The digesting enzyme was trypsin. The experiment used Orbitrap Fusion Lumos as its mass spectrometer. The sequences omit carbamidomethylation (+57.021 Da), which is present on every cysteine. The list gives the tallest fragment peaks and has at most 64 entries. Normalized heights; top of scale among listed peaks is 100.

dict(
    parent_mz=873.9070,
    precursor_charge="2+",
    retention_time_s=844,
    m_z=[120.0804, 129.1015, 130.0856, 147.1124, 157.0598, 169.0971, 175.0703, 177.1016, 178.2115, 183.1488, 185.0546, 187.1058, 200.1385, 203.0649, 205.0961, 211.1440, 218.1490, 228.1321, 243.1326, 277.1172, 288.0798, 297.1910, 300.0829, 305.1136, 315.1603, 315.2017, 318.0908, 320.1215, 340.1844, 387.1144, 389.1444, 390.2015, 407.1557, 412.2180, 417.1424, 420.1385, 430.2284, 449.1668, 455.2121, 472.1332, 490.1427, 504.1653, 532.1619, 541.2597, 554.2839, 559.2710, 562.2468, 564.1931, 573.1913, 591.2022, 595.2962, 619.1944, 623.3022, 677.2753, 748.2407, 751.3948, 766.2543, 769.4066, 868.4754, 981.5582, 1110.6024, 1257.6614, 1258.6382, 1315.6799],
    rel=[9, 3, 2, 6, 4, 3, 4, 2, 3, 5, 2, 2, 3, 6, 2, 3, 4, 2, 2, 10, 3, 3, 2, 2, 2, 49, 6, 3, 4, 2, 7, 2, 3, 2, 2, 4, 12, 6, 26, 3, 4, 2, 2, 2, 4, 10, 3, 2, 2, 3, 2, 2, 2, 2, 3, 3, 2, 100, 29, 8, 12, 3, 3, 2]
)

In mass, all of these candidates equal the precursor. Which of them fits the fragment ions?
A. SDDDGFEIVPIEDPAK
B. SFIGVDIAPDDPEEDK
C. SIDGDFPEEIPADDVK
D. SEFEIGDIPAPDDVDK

A, SDDDGFEIVPIEDPAK. Matched b and y ions: 14 for A, 1 for B, 1 for C and 1 for D.

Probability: 99%
Ions assigned: 769.4066 -> y7+ | 315.2017 -> y3+ | 868.4754 -> y8+ | 455.2121 -> internal-PIED | 1110.6024 -> y10+ | 430.2284 -> y4+ | 277.1172 -> internal-FE | 559.2710 -> y5+ | 120.0804 -> Imm-F | 981.5582 -> y9+ | 318.0908 -> b3+ | 147.1124 -> y1+ | 203.0649 -> b2+ | 449.1668 -> internal-DGFE | 183.1488 -> internal-PI-CO | 340.1844 -> internal-PIE | 490.1427 -> b5+ | 175.0703 -> a2+ | 218.1490 -> y2+ | 200.1385 -> y2-H2O+ | 129.1015 -> y1-H2O+ | 288.0798 -> internal-DDG | 1257.6614 -> y11+ | 211.1440 -> internal-PI | 320.1215 -> internal-DGF | 297.1910 -> y3-H2O+ | 472.1332 -> b5-H2O+ | 751.3948 -> y7-H2O+ | 748.2407 -> b7-H2O+ | 169.0971 -> internal-PA | 619.1944 -> b6-H2O+ | 390.2015 -> internal-FEI | 623.3022 -> internal-PIEDPA | 766.2543 -> b7+ | 243.1326 -> internal-EI | 300.0829 -> b3-H2O+ | 412.2180 -> y4-H2O+ | 541.2597 -> y5-H2O+ | 205.0961 -> internal-GF | 130.0856 -> y1-NH3+ | 185.0546 -> b2-H2O+ | 177.1016 -> internal-GF-CO